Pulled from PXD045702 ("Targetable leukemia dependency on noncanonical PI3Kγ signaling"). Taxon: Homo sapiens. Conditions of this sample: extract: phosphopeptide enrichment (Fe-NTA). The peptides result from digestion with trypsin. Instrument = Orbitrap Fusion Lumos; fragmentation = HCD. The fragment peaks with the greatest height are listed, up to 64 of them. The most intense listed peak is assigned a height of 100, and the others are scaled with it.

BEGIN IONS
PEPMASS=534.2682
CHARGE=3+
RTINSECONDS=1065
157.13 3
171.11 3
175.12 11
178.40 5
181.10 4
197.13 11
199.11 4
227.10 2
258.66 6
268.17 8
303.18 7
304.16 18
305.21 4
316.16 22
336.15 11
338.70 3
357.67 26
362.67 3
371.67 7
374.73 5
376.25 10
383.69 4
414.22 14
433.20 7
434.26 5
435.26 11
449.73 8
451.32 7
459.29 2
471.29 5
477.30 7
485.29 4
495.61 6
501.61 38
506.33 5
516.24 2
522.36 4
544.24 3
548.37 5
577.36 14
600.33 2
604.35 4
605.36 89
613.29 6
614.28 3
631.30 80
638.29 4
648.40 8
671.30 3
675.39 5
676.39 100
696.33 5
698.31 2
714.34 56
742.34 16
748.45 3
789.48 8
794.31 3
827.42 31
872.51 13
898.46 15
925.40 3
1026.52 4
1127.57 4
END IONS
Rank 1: [TMTpro]-ATGAALT[Phospho]PTEER (confidence 99%)
Chemical formula: C58[13C]7H111N16[15N]2O26P | Precursor error: -0.1 ppm | Explained intensity: 78% | Cleavages seen: 9 of 11 | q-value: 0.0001 | Organism: Homo sapiens
Fragment ions:
676.39  b(5)
605.36  b(4)
631.30  y(5)
714.34  y(6)-H3PO4
501.61  precursor-H3PO4+++
827.42  y(7)-H3PO4
357.67  y(6)-H3PO4++
316.16  y(5)++
304.16  y(2)
898.46  y(8)-H3PO4
414.22  y(7)-H3PO4++
577.36  a(4)
872.51  b(7)-H3PO4
175.12  y(1)
376.25  b(1)
789.48  b(6)
648.40  a(5)
449.73  y(8)-H3PO4++
477.30  b(2)
433.20  y(3)
613.29  y(5)-H2O
305.21  cleaved tag
181.10  int. PT-H2O
1026.52  y(10)-H3PO4
199.11  int. PT
1127.57  y(11)-H3PO4
614.28  y(5)-NH3
794.31  y(6)-H2O
171.11  int. PT-CO
925.40  y(7)
516.24  y(4)-H2O
459.29  b(2)-H2O